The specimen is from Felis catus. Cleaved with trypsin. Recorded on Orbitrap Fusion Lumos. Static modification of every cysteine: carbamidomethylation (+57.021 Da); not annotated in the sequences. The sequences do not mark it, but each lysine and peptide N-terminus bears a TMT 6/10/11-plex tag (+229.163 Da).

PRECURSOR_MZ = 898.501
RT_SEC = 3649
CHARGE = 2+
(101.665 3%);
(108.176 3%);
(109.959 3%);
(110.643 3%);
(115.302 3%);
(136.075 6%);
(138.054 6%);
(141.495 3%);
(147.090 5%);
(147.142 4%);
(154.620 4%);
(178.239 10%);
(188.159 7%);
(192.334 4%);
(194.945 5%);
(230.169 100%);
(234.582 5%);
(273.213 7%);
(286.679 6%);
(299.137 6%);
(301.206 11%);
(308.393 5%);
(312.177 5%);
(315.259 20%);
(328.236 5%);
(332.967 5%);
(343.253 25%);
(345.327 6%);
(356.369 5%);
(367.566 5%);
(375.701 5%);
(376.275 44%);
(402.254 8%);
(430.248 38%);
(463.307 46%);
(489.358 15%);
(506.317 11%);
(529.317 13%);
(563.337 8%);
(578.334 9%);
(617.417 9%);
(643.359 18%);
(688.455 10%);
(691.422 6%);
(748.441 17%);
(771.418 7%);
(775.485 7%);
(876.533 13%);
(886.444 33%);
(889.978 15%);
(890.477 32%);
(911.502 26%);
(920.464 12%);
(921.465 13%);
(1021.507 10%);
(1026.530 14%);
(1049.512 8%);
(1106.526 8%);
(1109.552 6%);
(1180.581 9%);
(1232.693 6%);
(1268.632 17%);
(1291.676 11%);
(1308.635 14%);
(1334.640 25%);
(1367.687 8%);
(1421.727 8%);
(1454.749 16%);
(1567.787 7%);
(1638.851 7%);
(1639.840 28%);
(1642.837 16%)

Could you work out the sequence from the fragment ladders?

Precursor record: m/z 898.501 | charge 2+ | neutral mass 1794.987 Da.

y series read C-terminus first; origin at water plus a proton (19.018):
y1 376.275: +357.257 = K(+229.16)
y2 489.358: +113.083 = L/I
y3 617.417: +128.059 = Q
y4 688.455: +71.038 = A
y5 775.485: +87.030 = S
y6 876.533: +101.048 = T
Beyond the last y ion, up to the whole peptide (MH+): 919.46 = unidentified residues

b ions, from the N-terminus, starting at a proton (1.007):
b1 343.253: +342.246 = L/I with the terminal +229.16
b2 506.317: +163.064 = Y
b3 563.337: +57.020 = G
b 920.464: +357.127 = unidentified residues
b 1021.507: +101.043 = T

Partial sequence: LYG[357.127 Da]TSAQLK. Each L may be isoleucine.

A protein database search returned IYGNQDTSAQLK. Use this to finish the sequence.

357.127 Da is NQD, whose residues add up to 357.128.
The peptide's calculated mass is 1794.988 Da.

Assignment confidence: very high
Annotated peaks:
- whole tag, 230.17
- y1, 376.28
- prec-NH3^2 13C, 890.48
- b1, 343.25
- a1, 315.26
- prec-NH3^2, 889.98
- y2, 489.36
- y6, 876.53
- b6 13C, 921.47
- b6, 920.46
- b2, 506.32
- b7, 1021.51
- y4, 688.46
- y3, 617.42
- b3, 563.34
- y5, 775.49
- immonium Y, 136.08